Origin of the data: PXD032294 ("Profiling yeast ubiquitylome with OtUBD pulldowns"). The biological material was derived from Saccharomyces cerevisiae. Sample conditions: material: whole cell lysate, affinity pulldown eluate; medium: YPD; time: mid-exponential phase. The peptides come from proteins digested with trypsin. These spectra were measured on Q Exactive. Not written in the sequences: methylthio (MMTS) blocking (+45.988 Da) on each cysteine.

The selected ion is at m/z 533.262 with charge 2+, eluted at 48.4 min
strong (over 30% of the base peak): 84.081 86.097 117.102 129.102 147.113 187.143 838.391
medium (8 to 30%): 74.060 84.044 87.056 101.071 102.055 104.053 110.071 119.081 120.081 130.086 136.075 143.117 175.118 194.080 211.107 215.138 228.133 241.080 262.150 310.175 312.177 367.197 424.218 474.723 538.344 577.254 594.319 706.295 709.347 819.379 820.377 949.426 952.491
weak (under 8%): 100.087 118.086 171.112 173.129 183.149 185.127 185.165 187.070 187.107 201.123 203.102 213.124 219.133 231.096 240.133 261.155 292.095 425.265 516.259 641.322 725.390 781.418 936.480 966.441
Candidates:
- VQEDGLGGYK (confidence 99%)
Mods: none
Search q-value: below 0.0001
Protein match: Protein SKG6 (SKG6, P32900)
Species: Saccharomyces cerevisiae
Neutral mass: 1064.509 Da
Order not fixed by the main ion series: G5-L6
Fragment annotation: 84.044 imm(E-H2O), 84.081 imm(K-NH3), 86.097 imm(L/I), 101.071 imm(Q), 102.055 imm(E), 129.102 y1-H2O, 130.086 y1-NH3, 136.075 imm(Y), 143.117 int. GL-CO, 147.113 y1, 171.112 int. GL, 211.107 b2-NH3, 228.133 b2, 310.175 y2, 367.197 y3, 424.218 y4, 474.723 y9-H2O++, 594.319 y6, 709.347 y7, 820.377 y8-H2O, 838.391 y8, 949.426 y9-NH3, 966.441 y9